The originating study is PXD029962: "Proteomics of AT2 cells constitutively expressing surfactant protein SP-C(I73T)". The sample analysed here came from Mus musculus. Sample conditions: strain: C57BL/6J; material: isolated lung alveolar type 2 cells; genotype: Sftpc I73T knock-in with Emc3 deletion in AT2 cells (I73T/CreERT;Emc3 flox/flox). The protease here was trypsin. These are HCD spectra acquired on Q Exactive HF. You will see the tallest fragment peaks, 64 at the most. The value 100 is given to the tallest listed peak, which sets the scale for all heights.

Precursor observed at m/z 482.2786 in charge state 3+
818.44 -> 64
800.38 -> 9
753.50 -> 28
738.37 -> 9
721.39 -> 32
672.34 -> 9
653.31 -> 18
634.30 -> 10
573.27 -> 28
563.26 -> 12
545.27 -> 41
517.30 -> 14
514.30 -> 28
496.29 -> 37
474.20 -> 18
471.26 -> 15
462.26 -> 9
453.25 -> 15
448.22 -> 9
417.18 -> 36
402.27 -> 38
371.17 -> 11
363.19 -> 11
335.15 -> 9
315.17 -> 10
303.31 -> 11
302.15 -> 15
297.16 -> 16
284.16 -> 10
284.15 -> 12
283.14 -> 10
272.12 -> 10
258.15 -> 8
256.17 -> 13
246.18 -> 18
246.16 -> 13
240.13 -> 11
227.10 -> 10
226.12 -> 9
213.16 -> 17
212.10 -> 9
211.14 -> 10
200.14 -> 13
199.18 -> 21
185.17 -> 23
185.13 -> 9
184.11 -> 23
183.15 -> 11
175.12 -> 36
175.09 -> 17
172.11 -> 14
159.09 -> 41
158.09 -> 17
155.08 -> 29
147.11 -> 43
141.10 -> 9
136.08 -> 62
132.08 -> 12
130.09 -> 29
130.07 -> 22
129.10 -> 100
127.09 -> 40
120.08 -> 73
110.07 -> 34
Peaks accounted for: {"y1": 147.11, "y2": 246.18, "y4": 402.27, "y5": 517.30, "y7": 721.39, "y8": 818.44, "b2": 200.14, "b5": 514.30, "y1-H2O": 129.10, "y1-NH3": 130.09, "b3-H2O 2+": 141.10, "b5-H2O": 496.29, "int GVV": 256.17, "int DGV": 272.12, "int VNT-H2O": 297.16, "int PGF": 302.15, "int VNT": 315.17, "int PGFD": 417.18, "int PGFDG": 474.20, "int PGFDGV": 573.27, "F immonium": 120.08}
Putative peptide: AKVNTIPGFDGVVK
Probability correct: 99%
Modified residues: none
Monoisotopic mass: 1443.8086 Da
Error: +3.7 ppm
Matched intensity: 46%
Bonds covered: 8 of 13
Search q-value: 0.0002
Precursor neutral mass: 1443.814 Da
Stretches of unproven order: A1-K2, V3-T5, G8-F9, G11-V12